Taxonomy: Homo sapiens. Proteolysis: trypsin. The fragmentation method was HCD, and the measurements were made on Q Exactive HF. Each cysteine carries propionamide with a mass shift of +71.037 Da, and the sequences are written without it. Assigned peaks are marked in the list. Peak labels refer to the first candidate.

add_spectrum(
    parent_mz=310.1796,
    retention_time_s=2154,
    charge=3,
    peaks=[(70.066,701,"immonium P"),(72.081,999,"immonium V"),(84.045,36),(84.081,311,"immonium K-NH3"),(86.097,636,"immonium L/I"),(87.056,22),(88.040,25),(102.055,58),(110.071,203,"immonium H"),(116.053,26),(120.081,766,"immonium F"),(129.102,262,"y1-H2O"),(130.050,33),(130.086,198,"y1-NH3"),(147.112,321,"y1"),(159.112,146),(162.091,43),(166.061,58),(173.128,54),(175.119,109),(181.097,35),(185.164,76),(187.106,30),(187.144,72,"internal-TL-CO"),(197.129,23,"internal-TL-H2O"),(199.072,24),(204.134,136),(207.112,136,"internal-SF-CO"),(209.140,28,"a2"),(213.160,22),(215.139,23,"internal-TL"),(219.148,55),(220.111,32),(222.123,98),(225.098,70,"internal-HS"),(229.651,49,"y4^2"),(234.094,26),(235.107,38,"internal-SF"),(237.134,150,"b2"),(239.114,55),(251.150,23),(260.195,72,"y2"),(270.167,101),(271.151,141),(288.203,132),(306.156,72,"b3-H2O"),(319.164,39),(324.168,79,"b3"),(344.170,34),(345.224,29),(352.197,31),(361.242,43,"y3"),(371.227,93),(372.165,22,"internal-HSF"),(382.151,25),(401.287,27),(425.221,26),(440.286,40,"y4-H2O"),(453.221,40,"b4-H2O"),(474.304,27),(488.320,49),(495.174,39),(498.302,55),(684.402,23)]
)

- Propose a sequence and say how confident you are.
  VHSFPTLK (99%)

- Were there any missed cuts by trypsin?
  The peptide contains none.

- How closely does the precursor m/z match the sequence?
  Error -0.9 ppm vs. calculated m/z 310.1799.

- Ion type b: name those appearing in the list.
  b2 and b3.